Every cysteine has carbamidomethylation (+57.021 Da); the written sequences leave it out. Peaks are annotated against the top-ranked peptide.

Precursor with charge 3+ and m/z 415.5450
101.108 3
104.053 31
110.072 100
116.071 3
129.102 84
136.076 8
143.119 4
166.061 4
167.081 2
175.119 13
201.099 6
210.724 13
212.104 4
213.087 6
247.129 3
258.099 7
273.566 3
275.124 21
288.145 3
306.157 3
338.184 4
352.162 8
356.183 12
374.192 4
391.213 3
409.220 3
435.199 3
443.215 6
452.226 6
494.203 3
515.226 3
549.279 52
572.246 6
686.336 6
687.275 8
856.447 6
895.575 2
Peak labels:
y1 +R 175.119
y2 +Y 338.184
y3 +N 452.226
y4 +P 549.279
y5 +H 686.336
y7 +GI 856.447
y3-NH3 435.199
int. PN 212.104
Imm-K 101.108
Imm-M 104.053
Imm-H 110.072
Imm-Y 136.076
Best match: MKEGIHPNYR (almost certain)
Chemical formula: C54H85N17O15S; Calculated monoisotopic mass: 1243.6132 Da; Precursor mass error: -0.0 ppm; Intensity explained: 52%; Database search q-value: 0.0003; Protein: Large ribosomal subunit protein bL31B (rpmE2, Q0K929); Species: Cupriavidus necator; Neutral mass: 1243.613 Da; Stretches of unproven order: M1-E3, G4-I5

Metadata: Sample: Cupriavidus necator H16. Conditions of this sample: strain: Re2058/pCB113 (derived from H16); material: promoter pull-down eluate from crude protein extract; medium: mineral salts medium with canola oil and urea; treatment: promoter DNA pull-down. Protein digestion was performed with trypsin. The data come from Q Exactive HF. Peaks come from MaxQuant's processed lists, in which most multiply charged fragments are given as 1+.